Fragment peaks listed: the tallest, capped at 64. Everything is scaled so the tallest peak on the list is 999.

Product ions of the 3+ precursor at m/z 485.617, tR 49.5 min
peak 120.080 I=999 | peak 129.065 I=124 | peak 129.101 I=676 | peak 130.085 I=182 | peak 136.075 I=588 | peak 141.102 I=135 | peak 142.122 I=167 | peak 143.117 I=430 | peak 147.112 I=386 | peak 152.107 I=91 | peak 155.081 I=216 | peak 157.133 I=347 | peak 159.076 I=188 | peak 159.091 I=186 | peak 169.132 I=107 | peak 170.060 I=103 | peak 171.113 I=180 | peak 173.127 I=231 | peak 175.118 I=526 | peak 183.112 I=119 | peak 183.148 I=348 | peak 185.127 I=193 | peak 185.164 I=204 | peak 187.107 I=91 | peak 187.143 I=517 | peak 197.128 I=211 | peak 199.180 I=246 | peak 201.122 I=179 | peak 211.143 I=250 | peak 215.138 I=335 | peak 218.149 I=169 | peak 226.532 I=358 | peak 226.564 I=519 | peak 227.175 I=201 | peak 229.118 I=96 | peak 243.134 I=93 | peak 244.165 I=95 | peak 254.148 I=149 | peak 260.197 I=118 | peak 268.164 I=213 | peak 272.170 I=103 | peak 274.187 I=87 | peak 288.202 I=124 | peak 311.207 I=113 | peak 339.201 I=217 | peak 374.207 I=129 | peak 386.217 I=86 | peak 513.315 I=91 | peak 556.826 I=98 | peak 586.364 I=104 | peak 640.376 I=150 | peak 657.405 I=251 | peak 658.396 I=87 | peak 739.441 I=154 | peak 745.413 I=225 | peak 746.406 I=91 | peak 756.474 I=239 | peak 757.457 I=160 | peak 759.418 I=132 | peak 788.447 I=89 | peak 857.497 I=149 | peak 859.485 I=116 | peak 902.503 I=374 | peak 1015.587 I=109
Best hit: ITGAPLYVVHVSAK
Match confidence: about even, 50%
Alternatives: LTGAPLYVVHVSAK [about even, 50%]
Mass alone cannot separate the I and L versions.
Fragment annotation, assuming the first: {"147.112": "y1 +K", "218.149": "y2 +A", "640.376": "y6", "739.441": "y7 +V", "902.503": "y8 +Y", "1015.587": "y9 +L", "556.826": "y10^2 +P", "215.138": "b2 +IT", "129.101": "y1-H2O", "130.085": "y1-NH3", "201.122": "y2-NH3", "197.128": "b2-H2O", "254.148": "b3-H2O", "187.143": "a2", "244.165": "a3", "339.201": "int(GAPL)", "374.207": "int(PLY)", "136.075": "imm Y"}

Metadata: Protein digestion was performed with trypsin. Analysis was carried out on Orbitrap Exploris 480.